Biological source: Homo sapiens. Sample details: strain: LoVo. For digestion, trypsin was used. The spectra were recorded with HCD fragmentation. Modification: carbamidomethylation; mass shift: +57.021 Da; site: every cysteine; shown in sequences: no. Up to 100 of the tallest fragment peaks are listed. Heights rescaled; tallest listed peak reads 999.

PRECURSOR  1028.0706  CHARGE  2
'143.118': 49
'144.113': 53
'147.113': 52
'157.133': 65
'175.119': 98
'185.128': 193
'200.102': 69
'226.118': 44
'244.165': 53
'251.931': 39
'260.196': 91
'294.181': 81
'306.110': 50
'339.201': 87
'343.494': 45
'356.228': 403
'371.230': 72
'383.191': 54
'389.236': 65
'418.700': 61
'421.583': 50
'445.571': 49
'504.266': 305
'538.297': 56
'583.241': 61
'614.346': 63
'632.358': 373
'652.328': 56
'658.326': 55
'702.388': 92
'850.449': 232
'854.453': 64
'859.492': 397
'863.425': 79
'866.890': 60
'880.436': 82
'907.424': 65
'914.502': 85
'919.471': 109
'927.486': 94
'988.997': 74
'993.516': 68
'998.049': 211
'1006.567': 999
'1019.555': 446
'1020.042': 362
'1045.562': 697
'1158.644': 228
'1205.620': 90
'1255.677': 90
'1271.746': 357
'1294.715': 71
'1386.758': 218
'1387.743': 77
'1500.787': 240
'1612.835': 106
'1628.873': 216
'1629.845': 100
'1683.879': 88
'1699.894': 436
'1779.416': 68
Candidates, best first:
#1 [+43.0058]-ALKAQNDLIWNIKDELK [98%]
Modified residues: carbamylation on the N-terminus; Monoisotopic mass: 2054.1160 Da; Error: +5.2 ppm; Intensity explained: 56%; Protein match: Poly [ADP-ribose] polymerase 1 (PARP1, P09874); Position in protein: 237-253; Observed mass: 2054.127 Da; Order taken from the database: A1-L2, N11-I12
Labelled peaks: 147.113: y1, 200.102: int. AQ, 260.196: y2, 339.201: b3-NH3, 356.228: b3, 371.230: y3-H2O, 389.236: y3, 504.266: y4, 538.297: b5-NH3, 614.346: y5-H2O, 632.358: y5, 850.449: y14^2, 859.492: y7, 880.436: b8-NH3, 914.502: y15^2, 1019.555: p-NH3^2, 1045.562: y8, 1158.644: y9, 1271.746: y10, 1386.758: y11, 1500.787: y12, 1628.873: y13, 1699.894: y14